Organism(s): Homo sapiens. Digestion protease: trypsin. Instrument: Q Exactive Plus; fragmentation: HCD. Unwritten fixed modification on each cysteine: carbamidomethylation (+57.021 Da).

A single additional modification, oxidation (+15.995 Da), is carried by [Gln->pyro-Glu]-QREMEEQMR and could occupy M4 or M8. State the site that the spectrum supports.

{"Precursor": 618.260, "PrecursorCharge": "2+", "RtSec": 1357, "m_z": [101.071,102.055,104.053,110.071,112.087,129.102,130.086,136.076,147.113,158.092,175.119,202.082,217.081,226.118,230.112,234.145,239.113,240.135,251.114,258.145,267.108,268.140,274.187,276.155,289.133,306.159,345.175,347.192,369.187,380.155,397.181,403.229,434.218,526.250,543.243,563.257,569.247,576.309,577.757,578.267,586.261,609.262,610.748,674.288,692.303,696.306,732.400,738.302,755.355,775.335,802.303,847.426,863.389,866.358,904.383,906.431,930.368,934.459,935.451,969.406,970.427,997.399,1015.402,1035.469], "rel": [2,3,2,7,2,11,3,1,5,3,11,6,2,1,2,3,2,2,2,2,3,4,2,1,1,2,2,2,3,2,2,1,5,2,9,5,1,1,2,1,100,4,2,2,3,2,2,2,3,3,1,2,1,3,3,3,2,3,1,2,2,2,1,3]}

It sits on M4: [Gln->pyro-Glu]-QREM[Oxidation]EEQMR. The observation of y3 at 434.218, y4 at 563.257 and y5 at 692.303 is consistent with M4 and inconsistent with M8.

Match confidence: 0.99
Fragment ions:
y1 175.119
y2 306.159
y3 434.218
y4 563.257
y5 692.303
b2 268.140
b3 397.181
b6 802.303
b7 930.368
y1-NH3 158.092
y2-NH3 289.133
y5-H2O 674.288
y6-CH4SO 775.335
y7-CH4SO 904.383
b2-NH3 251.114
b3-NH3 380.155
b5-CH4SO 609.262
b6-CH4SO 738.302
b7-CH4SO 866.358
b8-CH4SO 997.399
a3 369.187
prec-CH4SO++ 586.261
imm(Q) 101.071
imm(E) 102.055
imm(M) 104.053
imm(R-NH3) 112.087